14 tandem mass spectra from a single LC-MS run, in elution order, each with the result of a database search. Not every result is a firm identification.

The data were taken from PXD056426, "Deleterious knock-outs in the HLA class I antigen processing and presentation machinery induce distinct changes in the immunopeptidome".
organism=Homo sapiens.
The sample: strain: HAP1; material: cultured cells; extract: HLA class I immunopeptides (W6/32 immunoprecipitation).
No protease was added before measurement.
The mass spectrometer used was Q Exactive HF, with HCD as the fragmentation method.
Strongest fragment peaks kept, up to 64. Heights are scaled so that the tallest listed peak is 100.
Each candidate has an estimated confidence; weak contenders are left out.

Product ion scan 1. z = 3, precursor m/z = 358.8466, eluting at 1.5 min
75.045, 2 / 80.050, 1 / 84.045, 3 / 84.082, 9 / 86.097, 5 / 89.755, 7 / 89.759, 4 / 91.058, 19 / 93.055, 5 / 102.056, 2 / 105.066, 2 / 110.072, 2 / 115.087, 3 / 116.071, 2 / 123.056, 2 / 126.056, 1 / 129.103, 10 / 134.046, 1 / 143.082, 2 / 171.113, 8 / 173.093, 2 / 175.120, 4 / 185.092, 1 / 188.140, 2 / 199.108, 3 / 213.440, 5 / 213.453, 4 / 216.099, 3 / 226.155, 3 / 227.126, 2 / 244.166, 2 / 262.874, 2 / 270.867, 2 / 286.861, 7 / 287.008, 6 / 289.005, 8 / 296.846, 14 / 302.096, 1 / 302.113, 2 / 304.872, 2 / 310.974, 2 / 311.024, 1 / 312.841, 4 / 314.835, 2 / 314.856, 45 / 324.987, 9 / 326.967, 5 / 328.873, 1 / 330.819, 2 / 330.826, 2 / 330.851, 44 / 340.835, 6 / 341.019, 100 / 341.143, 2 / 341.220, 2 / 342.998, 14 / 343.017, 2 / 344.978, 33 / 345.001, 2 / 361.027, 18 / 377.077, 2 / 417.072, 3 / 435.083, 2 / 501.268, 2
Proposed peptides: unidentified
Measured neutral mass: 1073.518 Da

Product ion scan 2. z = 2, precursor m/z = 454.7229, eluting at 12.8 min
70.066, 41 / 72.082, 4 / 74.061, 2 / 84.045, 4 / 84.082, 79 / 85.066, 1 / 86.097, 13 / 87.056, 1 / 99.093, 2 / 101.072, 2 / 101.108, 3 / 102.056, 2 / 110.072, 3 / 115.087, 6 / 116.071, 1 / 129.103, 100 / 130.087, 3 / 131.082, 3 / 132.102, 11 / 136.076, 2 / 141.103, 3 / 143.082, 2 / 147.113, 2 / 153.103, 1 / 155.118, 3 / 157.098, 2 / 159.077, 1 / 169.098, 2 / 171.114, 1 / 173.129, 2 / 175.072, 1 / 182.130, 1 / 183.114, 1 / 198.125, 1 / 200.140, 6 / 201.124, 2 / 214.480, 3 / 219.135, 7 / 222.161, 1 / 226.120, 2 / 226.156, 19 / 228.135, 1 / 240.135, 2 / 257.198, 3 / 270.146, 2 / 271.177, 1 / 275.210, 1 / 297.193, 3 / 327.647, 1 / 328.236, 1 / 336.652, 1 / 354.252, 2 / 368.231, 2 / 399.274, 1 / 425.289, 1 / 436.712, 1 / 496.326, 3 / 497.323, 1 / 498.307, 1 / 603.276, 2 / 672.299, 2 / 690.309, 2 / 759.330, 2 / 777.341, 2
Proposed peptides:
1. KESGGSGSSL (confidence 0.80)
Measured neutral mass: 907.431 Da
Peaks accounted for:
  84.05 imm E-18
  84.08 imm K-17
  86.10 imm L/I
  101.11 a1
  102.06 imm E
  132.10 y1
  201.12 y2-18
  219.14 y2
  240.14 b2-18
  336.65 b8-18^2
  603.28 b7
  672.30 b8-18
  690.31 b8
  759.33 b9-18
  777.34 b9

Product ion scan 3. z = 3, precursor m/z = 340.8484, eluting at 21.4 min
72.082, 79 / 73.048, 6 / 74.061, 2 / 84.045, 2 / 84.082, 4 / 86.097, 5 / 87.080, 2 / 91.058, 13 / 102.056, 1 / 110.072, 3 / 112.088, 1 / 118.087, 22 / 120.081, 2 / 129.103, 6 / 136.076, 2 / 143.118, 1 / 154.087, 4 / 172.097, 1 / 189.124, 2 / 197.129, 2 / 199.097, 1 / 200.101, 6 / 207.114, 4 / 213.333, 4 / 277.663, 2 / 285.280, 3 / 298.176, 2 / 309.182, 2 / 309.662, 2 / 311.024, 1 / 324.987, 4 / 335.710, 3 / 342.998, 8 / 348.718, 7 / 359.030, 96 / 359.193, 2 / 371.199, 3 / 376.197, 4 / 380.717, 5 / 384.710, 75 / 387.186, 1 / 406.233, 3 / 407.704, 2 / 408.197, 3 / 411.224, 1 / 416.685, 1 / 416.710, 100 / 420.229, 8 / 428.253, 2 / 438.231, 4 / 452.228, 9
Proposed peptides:
1. RM[Oxidation]SARVDAV (confidence 0.40)
2. RM[Oxidation]ASRVDAV (confidence 0.35)
More than one peptide fits the precursor and some of the fragments.
Measured neutral mass: 1019.523 Da
Peaks accounted for (top candidate):
  72.08 imm V
  112.09 imm R-17
  118.09 y1
  189.12 y2
  309.66 b5^2
  359.19 b6^2
  407.70 b7-18^2
  408.20 b7-17^2
  416.71 b7^2
  452.23 b8^2

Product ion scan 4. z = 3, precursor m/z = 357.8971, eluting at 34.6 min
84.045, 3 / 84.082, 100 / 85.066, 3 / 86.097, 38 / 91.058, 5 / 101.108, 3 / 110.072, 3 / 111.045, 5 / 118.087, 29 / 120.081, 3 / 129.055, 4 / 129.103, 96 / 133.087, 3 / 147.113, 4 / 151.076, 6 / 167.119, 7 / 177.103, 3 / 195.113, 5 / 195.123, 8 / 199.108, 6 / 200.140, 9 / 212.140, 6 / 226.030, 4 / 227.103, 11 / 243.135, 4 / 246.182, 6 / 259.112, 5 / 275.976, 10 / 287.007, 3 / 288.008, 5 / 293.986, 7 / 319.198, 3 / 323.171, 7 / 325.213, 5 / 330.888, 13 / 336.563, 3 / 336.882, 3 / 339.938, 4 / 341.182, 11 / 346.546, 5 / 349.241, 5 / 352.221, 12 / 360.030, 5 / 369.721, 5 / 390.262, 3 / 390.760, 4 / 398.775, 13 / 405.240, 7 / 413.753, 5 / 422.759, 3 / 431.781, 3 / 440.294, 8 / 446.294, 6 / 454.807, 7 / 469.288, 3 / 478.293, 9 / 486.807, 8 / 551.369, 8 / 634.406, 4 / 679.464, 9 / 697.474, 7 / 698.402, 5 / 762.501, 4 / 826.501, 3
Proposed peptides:
1. KM[Oxidation]PRLIAKV (confidence 0.90)
Mods: oxidation on M2
Monoisotopic mass: 1070.6634 Da
Protein: Eukaryotic translation initiation factor 5 (EIF5, P55010)
Measured neutral mass: 1070.669 Da
Peaks accounted for:
  84.08 imm K-17
  86.10 imm L/I
  101.11 a1
  118.09 y1
  212.14 b2-64
  246.18 y2
  259.11 b2-17
  336.56 parent-64^3
  352.22 parent-17^3
  369.72 b6-17^2
  390.26 y7-17^2
  398.78 y7^2
  405.24 b7-17^2
  413.75 b7^2
  469.29 b8-17^2
  551.37 int PRLIA
  679.46 int PRLIAK
  762.50 b7-64
  826.50 b7

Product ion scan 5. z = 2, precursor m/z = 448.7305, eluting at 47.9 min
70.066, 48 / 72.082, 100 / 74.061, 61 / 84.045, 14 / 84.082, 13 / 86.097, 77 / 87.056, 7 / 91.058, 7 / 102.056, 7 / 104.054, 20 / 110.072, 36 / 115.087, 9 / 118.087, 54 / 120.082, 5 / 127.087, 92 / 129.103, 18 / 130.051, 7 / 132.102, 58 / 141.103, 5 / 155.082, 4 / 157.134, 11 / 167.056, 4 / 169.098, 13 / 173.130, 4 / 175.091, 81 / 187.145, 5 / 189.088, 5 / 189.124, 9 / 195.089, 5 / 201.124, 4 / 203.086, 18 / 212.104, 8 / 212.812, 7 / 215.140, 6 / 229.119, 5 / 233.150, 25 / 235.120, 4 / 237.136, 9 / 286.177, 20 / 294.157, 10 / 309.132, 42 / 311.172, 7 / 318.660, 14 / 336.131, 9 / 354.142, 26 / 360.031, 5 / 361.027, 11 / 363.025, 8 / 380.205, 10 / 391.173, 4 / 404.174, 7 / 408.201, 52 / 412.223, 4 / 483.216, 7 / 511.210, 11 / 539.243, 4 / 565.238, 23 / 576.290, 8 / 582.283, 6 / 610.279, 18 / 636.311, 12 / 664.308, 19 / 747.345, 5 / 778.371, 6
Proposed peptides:
1. SEHPNVTL (confidence 0.80)
Measured neutral mass: 895.446 Da
Peaks accounted for:
  70.07 imm P
  72.08 imm V
  74.06 imm T
  84.05 imm E-18
  86.10 imm L/I
  87.06 imm N
  102.06 imm E
  110.07 imm H
  132.10 y1
  189.09 a2
  215.14 y2-18
  233.15 y2
  311.17 int PNV
  336.13 b3-18
  354.14 b3
  412.22 int PNVT
  565.24 b5
  636.31 a6
  664.31 b6
  747.35 b7-18

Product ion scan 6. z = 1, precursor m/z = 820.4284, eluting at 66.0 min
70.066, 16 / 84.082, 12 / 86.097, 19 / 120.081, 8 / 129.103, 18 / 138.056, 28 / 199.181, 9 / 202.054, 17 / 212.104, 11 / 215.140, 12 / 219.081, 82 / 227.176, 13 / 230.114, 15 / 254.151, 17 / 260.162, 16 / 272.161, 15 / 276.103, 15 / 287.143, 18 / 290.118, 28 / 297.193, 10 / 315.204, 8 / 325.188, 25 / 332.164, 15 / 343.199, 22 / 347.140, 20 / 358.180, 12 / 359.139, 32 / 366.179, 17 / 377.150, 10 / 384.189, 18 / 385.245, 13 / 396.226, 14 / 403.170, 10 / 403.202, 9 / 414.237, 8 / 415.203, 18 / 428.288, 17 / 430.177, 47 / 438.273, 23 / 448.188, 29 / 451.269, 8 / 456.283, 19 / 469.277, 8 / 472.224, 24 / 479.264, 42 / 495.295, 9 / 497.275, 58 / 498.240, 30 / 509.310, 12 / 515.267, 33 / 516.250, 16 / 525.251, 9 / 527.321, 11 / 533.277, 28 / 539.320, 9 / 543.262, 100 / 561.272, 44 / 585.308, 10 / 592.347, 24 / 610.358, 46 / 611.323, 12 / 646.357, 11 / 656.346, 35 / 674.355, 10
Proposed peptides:
1. AM[Oxidation]AGTLLGA (confidence 0.95)
Mods: oxidation on M2
Monoisotopic mass: 819.4160 Da
Protein: Cysteine--tRNA ligase, cytoplasmic (CARS1, P49589)
Measured neutral mass: 819.421 Da
Peaks accounted for:
  86.10 imm L/I
  212.10 int AGT-18
  219.08 b2
  230.11 int AGT
  254.15 int GTL-18
  260.16 y3
  272.16 int GTL
  276.10 int M[Oxidation]AG
  290.12 b3
  343.20 int AGTL
  347.14 b4
  377.15 int M[Oxidation]AGT
  384.19 b5-64
  385.25 int GTLL
  430.18 b5-18
  448.19 b5
  456.28 y5-18
  497.28 b6-64
  533.28 a6
  543.26 b6-18
  561.27 b6
  610.36 b7-64
  646.36 a7
  656.35 b7-18
  674.36 b7

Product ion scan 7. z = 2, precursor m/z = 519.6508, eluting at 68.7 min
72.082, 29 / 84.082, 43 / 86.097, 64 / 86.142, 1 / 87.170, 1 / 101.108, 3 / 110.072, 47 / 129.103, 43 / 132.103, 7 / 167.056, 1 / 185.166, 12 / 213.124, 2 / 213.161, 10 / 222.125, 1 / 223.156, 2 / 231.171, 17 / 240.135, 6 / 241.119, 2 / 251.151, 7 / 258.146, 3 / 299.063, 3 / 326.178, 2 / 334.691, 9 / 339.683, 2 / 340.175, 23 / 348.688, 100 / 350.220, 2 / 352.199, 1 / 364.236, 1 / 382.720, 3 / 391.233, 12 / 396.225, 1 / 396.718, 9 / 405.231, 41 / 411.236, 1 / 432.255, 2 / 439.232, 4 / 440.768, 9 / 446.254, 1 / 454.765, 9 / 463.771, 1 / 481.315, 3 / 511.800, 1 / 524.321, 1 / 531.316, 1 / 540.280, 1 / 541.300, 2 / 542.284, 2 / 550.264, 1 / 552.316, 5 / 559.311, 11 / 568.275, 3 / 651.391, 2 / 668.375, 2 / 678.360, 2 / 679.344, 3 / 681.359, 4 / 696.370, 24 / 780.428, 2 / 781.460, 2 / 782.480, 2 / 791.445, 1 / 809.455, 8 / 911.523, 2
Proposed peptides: none found
Measured neutral mass: 1037.287 Da
Several fragments fit a peptide of similar m/z: KESTLHLVL [z=2] - y1 132.10, y2 231.17, b2 258.15, y4 481.32, b5 559.31, b6 696.37, y7 782.48, b7 809.46, y8 911.52

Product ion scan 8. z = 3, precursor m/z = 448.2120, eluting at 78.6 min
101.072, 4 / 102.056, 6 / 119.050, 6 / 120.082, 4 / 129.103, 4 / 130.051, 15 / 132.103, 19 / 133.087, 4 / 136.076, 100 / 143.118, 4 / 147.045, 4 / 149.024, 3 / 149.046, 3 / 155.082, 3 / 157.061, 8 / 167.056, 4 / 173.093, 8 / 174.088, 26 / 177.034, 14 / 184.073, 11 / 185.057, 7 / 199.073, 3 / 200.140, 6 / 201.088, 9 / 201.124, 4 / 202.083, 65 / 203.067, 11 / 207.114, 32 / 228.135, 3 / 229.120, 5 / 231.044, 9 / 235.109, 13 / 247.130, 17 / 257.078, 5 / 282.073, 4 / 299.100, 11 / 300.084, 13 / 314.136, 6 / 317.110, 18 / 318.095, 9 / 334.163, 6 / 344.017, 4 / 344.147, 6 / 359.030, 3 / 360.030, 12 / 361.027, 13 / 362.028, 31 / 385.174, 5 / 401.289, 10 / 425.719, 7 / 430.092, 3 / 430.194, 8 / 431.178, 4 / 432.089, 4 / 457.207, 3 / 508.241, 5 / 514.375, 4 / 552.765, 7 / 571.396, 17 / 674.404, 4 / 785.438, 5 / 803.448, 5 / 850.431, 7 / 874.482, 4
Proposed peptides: unassigned
Measured neutral mass: 1341.614 Da

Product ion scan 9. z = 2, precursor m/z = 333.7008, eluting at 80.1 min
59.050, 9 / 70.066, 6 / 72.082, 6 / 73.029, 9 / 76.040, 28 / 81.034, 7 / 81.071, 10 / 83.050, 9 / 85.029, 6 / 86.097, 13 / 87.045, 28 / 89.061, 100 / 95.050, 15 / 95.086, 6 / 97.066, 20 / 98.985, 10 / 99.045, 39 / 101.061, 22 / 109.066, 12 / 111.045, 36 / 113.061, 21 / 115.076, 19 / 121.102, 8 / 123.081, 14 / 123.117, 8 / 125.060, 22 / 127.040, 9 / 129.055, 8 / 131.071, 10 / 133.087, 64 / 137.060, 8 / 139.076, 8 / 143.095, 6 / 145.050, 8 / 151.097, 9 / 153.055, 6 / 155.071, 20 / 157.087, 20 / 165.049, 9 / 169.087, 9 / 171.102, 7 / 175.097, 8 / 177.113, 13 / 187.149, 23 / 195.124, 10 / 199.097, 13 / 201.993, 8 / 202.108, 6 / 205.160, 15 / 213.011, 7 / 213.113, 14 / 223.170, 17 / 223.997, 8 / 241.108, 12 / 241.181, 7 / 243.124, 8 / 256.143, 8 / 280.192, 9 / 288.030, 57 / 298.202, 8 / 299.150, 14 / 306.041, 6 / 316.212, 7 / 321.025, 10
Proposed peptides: unidentified
Measured neutral mass: 665.387 Da

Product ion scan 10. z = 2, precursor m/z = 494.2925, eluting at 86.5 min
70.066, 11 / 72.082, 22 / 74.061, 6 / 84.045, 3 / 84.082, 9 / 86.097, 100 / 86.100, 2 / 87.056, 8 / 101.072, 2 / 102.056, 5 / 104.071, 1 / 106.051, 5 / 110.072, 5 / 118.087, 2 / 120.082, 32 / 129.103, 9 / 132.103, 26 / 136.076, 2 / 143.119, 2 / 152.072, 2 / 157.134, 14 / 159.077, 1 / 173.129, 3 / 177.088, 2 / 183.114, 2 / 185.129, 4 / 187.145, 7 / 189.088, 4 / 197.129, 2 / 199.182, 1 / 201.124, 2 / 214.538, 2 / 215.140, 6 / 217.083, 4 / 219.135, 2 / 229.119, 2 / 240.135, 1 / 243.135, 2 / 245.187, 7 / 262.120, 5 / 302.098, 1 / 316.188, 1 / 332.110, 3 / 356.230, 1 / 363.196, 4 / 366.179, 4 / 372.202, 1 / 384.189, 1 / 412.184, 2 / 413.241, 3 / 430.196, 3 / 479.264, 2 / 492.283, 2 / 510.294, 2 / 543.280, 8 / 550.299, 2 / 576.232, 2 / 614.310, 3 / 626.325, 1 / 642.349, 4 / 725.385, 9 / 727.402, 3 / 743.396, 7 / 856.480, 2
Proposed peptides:
1. KEGDIVTLI (confidence 0.85)
Mods: none
Monoisotopic mass: 986.5648 Da
Measured neutral mass: 986.570 Da
Peaks accounted for:
  72.08 imm V
  74.06 imm T
  84.05 imm E-18
  84.08 imm K-17
  86.10 imm L/I
  102.06 imm E
  132.10 y1
  173.13 int VT-28
  183.11 int VT-18
  187.15 int TL-28
  197.13 int TL-18
  201.12 int VT
  215.14 int TL
  229.12 int DI
  240.14 b2-18
  245.19 y2
  302.10 int EGD
  363.20 b7-18^2
  372.20 b7^2
  412.18 b4-18
  430.20 b4
  543.28 b5
  642.35 b6
  725.39 b7-18
  743.40 b7
  856.48 b8
Likely interfering peptide: SEDFPPPSL [z=2] - b2 217.08, y2 219.14, y3 316.19, b3 332.11, y4 413.24, y5 510.29, b5 576.23

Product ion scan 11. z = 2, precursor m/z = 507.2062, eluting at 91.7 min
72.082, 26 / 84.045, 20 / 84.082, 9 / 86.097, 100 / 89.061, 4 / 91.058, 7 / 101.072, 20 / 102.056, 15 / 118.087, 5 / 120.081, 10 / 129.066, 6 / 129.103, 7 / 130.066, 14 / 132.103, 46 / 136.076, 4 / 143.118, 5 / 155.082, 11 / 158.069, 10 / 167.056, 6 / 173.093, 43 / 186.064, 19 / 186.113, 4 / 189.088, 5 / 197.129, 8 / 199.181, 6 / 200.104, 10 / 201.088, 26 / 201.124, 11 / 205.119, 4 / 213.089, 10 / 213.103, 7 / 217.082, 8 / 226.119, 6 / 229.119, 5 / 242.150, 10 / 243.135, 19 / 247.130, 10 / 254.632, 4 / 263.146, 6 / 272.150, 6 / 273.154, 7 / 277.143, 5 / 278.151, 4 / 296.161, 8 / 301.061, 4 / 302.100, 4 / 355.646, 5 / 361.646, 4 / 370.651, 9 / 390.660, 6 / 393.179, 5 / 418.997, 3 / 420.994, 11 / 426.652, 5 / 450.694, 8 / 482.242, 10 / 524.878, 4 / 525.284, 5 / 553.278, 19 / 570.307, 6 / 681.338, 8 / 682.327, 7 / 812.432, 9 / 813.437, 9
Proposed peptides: unassigned
Measured neutral mass: 1012.398 Da

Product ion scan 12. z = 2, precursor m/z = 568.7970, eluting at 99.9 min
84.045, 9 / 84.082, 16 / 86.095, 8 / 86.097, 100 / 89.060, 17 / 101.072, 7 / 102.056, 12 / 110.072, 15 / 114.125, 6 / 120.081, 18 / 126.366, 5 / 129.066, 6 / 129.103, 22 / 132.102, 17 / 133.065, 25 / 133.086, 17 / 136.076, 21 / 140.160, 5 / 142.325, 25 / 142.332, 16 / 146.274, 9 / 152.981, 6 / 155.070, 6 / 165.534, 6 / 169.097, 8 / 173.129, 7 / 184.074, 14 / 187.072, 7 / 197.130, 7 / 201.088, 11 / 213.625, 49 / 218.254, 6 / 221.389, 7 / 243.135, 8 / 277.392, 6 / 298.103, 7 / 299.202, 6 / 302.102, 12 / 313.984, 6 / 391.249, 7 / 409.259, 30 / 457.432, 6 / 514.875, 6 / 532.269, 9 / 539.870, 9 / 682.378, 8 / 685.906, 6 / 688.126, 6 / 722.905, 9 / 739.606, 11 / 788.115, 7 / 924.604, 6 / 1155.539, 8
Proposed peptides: unassigned
Measured neutral mass: 1135.579 Da

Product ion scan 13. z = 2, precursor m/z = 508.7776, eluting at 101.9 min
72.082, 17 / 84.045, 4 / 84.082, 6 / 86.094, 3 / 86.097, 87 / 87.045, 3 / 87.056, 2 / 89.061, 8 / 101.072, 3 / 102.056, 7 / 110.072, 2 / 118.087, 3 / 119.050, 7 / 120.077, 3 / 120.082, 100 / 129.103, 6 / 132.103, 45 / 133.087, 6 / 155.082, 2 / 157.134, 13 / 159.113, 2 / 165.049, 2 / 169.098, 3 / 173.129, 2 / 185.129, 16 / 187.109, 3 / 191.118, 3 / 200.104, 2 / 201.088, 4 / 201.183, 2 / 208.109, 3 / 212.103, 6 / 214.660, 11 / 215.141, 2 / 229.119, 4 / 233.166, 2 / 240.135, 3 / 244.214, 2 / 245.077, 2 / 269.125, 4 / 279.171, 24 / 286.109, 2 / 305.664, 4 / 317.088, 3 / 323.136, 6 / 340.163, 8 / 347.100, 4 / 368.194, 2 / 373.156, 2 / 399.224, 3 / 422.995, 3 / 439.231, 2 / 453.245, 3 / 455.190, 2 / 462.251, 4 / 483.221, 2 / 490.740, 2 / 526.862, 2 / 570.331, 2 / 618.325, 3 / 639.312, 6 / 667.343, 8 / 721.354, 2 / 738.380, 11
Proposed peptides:
1. LAVDPNGAFL (confidence 0.80)
Measured neutral mass: 1015.541 Da
Peaks accounted for:
  72.08 imm V
  86.10 imm L/I
  87.06 imm N
  120.08 imm F
  132.10 y1
  157.13 a2
  185.13 b2
  212.10 int PN
  269.13 int PNG
  279.17 y2
  340.16 int PNGA
  399.22 b4
  618.33 y6
  667.34 b7
  721.35 b8-17
  738.38 b8

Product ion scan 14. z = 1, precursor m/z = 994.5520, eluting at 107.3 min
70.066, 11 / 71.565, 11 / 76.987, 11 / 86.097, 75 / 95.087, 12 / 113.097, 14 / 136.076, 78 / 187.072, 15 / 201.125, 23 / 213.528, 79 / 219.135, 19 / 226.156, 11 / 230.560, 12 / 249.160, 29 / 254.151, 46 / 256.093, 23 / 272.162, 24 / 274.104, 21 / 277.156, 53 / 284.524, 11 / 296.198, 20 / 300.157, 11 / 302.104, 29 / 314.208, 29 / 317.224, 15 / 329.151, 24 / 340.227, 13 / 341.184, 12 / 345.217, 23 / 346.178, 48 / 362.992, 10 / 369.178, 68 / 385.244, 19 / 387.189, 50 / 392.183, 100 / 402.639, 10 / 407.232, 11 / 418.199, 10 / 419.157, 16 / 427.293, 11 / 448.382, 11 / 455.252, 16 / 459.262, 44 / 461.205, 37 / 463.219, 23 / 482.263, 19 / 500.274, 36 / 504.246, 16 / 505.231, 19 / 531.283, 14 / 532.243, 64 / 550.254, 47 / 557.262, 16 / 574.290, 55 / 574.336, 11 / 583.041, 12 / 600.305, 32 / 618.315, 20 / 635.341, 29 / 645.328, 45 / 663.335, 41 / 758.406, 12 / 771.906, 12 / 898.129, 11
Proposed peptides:
1. YLDASLITV (confidence 0.95)
Mods: none
Monoisotopic mass: 993.5383 Da
Protein: ATP-dependent RNA helicase DHX8 (DHX8, Q14562)
Measured neutral mass: 993.545 Da
Peaks accounted for:
  86.10 imm L/I
  136.08 imm Y
  201.13 y2-18
  219.14 y2
  249.16 a2
  254.15 int ASL-18
  256.09 int DAS-18
  272.16 int ASL
  274.10 int DAS
  277.16 b2
  300.16 int LDA
  314.21 y3-18
  385.24 int ASLI
  387.19 int LDAS
  392.18 b3
  427.29 y4-18
  463.22 b4
  532.24 b5-18
  550.25 b5
  635.34 a6
  645.33 b6-18
  663.34 b6
  758.41 b7-18